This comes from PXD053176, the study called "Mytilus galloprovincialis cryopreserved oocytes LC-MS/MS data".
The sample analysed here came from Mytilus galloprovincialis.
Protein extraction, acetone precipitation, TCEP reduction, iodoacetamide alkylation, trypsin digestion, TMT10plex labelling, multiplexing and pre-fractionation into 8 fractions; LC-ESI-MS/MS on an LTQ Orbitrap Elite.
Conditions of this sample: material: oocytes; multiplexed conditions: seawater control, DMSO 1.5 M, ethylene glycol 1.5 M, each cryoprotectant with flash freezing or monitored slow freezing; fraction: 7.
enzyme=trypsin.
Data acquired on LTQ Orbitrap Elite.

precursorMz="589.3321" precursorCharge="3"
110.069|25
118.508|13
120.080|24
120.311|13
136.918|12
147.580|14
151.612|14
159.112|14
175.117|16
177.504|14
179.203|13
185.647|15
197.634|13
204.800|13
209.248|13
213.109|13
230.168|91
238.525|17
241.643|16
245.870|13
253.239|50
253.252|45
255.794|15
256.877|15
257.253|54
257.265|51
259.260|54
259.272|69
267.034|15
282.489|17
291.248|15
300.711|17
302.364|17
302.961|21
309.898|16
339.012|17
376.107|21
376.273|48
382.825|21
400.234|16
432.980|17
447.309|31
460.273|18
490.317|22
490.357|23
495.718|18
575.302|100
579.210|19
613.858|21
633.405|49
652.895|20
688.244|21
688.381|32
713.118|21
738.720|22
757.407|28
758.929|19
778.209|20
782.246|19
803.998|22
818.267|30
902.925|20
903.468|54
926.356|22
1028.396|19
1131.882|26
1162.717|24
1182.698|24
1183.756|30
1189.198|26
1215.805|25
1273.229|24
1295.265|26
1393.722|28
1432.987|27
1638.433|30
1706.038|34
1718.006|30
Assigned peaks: 376.273 y1 +K(tmt) | 447.309 y2 +A | 633.405 y4 +SV | 460.273 b2 +(tmt)-MV | 575.302 b3 +D | 688.381 b4 +I | 903.468 b6 +SQ | 757.407 b5-H2O | 230.168 intact tag
Likeliest peptide: (tmt)-MVDISQMVSVAK(tmt)
Probability: 0.99
Modifications: a TMT 6/10/11-plex tag on the N-terminus and a TMT 6/10/11-plex tag on K12
Elemental formula: C71[13C]8H138N16[15N]2O22S2
Precursor error: -7.9 ppm
Share of listed intensity explained: 22%
Neutral mass: 1764.974 Da